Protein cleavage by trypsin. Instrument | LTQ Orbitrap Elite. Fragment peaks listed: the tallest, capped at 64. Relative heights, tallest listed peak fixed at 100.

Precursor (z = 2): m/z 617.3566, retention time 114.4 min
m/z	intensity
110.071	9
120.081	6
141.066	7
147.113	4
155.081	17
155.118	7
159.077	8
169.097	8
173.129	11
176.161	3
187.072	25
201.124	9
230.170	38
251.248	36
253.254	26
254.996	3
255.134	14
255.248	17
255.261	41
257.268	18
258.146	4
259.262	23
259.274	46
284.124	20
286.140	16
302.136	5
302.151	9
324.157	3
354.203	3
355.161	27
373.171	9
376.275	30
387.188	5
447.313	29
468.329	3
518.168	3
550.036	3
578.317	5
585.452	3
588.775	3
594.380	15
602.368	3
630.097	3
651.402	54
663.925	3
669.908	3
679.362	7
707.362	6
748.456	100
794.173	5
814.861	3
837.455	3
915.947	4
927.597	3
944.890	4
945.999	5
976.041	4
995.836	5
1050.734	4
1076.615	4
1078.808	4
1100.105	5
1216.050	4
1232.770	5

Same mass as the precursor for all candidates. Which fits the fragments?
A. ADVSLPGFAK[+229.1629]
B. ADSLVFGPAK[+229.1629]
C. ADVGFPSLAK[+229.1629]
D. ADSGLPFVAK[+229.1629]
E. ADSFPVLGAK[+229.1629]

Option A.

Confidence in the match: 99%
Annotated peaks:
748.456: y5
651.402: y4
230.170: whole tag
376.275: y1
447.313: y2
355.161: b4-H2O
187.072: b2
284.124: internal-DVS-H2O
286.140: b3
594.380: y3
373.171: b4
302.151: internal-PGF
159.077: a2
120.081: imm(F)
302.136: internal-DVS
258.146: a3